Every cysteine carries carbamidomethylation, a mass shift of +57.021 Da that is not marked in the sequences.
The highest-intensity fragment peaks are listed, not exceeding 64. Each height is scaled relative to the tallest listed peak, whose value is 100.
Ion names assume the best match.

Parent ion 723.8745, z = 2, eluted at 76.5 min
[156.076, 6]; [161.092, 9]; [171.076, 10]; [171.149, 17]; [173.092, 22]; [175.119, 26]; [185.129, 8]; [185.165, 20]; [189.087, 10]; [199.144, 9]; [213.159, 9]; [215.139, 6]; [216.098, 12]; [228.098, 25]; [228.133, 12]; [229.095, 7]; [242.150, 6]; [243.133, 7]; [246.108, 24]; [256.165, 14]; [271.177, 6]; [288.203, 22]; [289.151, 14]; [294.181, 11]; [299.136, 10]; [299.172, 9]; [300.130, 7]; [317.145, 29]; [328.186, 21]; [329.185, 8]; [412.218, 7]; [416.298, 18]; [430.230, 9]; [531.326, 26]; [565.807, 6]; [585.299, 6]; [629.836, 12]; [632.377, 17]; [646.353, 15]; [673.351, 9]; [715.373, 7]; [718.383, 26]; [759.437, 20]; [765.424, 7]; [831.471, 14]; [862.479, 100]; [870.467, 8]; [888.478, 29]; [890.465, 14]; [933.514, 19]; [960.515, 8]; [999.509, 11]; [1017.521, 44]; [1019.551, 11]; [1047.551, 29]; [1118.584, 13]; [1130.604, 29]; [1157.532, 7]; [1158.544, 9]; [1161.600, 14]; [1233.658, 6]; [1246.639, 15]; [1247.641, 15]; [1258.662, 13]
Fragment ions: 161.092 a2; 171.076 b2-H2O; 189.087 b2; 216.098 internal SGA; 228.098 b3-H2O; 242.150 internal GAL; 246.108 b3; 289.151 a4; 299.136 b4-H2O; 317.145 b4; 412.218 b5-H2O; 416.298 y3; 430.230 b5; 531.326 y4; 565.807 y9²⁺; 629.836 y11²⁺; 646.353 y5; 673.351 y12²⁺; 759.437 y6; 870.467 y7-H2O; 888.478 y7; 999.509 y8-H2O; 1017.521 y8; 1130.604 y9; 1258.662 y11
Match: TSGALEELDDRIK - very strong
Error: -1.2 ppm
Explained intensity: 41%
Backbone bonds with an ion: 10 of 12
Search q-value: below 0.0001
Protein: Oxidoreductase, short-chain dehydrogenase/reductase family (SPO2679, Q5LQ17)
Position in protein: 37-49
Observed mass: 1445.734 Da
Residues whose order the peaks leave open: R11-K13
Probably co-isolated: VVGAASEIGSAISQR [z=2] - 175.119 y1; 199.144 b2; 256.165 b3; 718.383 y7; 831.471 y8; 960.515 y9; 1118.584 y11; 1246.639 y13

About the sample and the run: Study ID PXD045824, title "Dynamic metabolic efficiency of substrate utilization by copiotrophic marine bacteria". The study's record names Alteromonas macleodii and Ruegeria pomeroyi DSS-3. Recorded for this sample: strain: DSS-3; material: cells; medium: glucose + acetate. The protein sample was treated with trypsin for digestion. The measurements were made on Orbitrap Fusion.